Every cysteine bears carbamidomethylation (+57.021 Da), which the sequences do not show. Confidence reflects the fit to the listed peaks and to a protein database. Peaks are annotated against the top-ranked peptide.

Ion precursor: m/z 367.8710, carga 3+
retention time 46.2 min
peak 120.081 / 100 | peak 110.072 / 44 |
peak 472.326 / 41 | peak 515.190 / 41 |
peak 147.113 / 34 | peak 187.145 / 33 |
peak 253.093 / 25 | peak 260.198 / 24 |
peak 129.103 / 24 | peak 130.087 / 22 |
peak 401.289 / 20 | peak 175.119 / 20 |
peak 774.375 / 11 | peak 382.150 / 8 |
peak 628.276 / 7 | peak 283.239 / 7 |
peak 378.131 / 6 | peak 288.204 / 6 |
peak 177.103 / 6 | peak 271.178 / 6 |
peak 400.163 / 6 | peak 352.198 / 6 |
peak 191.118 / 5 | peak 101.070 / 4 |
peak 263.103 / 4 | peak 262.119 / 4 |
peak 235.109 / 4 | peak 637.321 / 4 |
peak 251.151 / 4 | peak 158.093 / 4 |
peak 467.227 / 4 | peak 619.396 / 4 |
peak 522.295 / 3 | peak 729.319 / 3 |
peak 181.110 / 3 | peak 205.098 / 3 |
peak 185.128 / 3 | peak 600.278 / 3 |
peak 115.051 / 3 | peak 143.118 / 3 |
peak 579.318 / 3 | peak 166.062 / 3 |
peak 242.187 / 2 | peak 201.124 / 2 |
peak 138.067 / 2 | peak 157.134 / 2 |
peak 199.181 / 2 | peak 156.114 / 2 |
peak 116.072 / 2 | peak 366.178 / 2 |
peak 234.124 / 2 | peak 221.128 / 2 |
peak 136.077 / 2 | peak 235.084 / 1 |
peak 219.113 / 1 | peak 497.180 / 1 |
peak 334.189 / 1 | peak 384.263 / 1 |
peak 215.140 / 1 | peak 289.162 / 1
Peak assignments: 147.113 -> y1 | 260.198 -> y2 | 522.295 -> y4 | 637.321 -> y5 | 774.375 -> y6 | 215.140 -> b2 | 129.103 -> y1-H2O | 130.087 -> y1-NH3 | 242.187 -> y2-H2O | 187.145 -> a2 | 235.109 -> internal DF-CO | 251.151 -> internal IH | 253.093 -> internal HD | 263.103 -> internal DF | 334.189 -> internal TIH-H2O | 352.198 -> internal TIH | 366.178 -> internal IHD | 378.131 -> internal DFD | 400.163 -> internal HDF | 467.227 -> internal TIHD | 515.190 -> internal HDFD | 110.072 -> imm. H | 120.081 -> imm. F
Top hit: ITIHDFDIK (99%)
Modified residues: none | Theoretical neutral mass: 1100.5866 Da | Explained intensity: 68% | Backbone bonds with an ion: 6 of 8 | Protein match: ABC transporter ATP-binding protein/permease (FUT82_04290, A0A0B7GVY7) | Location: 400-408 | Neutral mass: 1100.591 Da
Further peaks fit a co-eluting peptide: GGFALLR/2 at m/z 367.22, with 115.051 -> b2 | 175.119 -> y1 | 262.119 -> b3 | 288.204 -> y2 | 401.289 -> y3 | 472.326 -> y4 | 619.396 -> y5

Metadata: Sample details: material: cell pellet. The digestion used trypsin. The instrument used was Q Exactive.